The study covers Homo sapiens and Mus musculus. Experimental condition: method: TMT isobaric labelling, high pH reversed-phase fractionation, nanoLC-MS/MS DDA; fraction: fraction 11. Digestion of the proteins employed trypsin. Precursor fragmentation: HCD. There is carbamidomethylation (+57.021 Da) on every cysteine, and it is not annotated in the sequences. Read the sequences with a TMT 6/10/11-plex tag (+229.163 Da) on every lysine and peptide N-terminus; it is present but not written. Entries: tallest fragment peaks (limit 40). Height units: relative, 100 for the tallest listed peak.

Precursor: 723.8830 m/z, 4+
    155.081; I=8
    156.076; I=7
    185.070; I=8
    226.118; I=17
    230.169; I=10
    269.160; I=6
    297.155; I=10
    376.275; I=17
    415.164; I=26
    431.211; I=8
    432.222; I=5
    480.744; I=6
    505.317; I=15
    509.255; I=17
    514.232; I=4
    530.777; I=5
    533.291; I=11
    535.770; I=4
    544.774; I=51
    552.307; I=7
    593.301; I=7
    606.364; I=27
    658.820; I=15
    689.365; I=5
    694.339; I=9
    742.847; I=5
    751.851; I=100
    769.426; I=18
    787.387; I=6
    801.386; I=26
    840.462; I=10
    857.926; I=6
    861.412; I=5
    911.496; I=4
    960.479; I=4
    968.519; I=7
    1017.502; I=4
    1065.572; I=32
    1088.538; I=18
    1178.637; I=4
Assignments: 155.08: internal PG, 226.12: internal GAP, 230.17: intact tag, 297.16: internal PGAA, 376.28: y1, 415.16: internal PMAD, 431.21: b6++, 480.74: b7++, 505.32: y2, 509.26: b8++, 514.23: internal PMADV, 533.29: y8++, 535.77: b9-H2O++, 544.77: b9++, 552.31: b3, 593.30: b10++, 606.36: y3, 658.82: b11++, 689.37: b4, 694.34: b12++, 742.85: b13-H2O++, 751.85: b13++, 769.43: y4, 801.39: b14++, 840.46: y5, 857.93: b15++, 861.41: b6, 911.50: y6, 960.48: b7, 968.52: y7, 1017.50: b8, 1065.57: y8, 1088.54: b9
Peptide matches:
1) QGHHGDVGAPMADVILPGAAYTEK (very high, 99%)
Chemical formula: C122[13C]8H204N32[15N]2O38S
Calculated monoisotopic mass: 2891.5006 Da
Error: +0.8 ppm
Backbone bonds with an ion: 20 of 23
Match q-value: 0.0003
Protein: NADH-ubiquinone oxidoreductase 75 kDa subunit, mitochondrial (Ndufs1, Q91VD9)
Order not fixed by the main ion series: Q1-H3, G5-D6